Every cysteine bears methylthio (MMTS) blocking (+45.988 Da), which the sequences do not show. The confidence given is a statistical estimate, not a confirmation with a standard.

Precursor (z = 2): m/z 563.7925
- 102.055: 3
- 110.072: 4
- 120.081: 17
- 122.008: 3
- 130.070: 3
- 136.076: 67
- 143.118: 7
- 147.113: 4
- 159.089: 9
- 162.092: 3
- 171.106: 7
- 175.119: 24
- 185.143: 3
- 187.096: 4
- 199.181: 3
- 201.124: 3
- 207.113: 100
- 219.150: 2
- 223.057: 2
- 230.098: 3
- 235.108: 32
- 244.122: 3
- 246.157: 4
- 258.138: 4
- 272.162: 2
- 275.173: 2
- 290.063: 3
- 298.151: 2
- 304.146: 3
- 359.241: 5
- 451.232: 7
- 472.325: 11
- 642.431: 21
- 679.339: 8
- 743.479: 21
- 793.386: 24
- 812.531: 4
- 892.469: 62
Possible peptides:
- AYCTGLLLAR, 99%
Mods: only the fixed ones; Elemental formula: C49H83N13O13S2; Calculated mass: 1125.5675 Da; Explained intensity: 72%; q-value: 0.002; Precursor neutral mass: 1125.570 Da; Specificity: one end was not made by the enzyme
Matched peaks: 136.076 immonium Y, 175.119 y1, 207.113 a2, 235.108 b2, 246.157 y2, 272.162 int. TGL, 359.241 y3, 472.325 y4, 642.431 y6, 743.479 y7, 892.469 y8

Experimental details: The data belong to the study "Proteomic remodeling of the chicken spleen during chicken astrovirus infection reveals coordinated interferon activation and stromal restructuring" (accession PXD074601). Source species: Gallus gallus. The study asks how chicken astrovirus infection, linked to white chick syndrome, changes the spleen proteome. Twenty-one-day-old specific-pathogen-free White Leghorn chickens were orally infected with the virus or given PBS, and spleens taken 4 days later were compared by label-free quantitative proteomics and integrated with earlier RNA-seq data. Spleen homogenized in SDS buffer, FASP digestion with trypsin/LysC after TCEP reduction and MMTS alkylation; nanoAcquity UPLC RP-18 160 min gradient, Q Exactive, data-dependent top-12 MS/MS, label-free quantification. Experimental condition: strain: specific-pathogen-free White Leghorn; material: spleen; time: 4 days post-infection. The enzyme used for digestion was trypsin. The mass spectrometer was Q Exactive.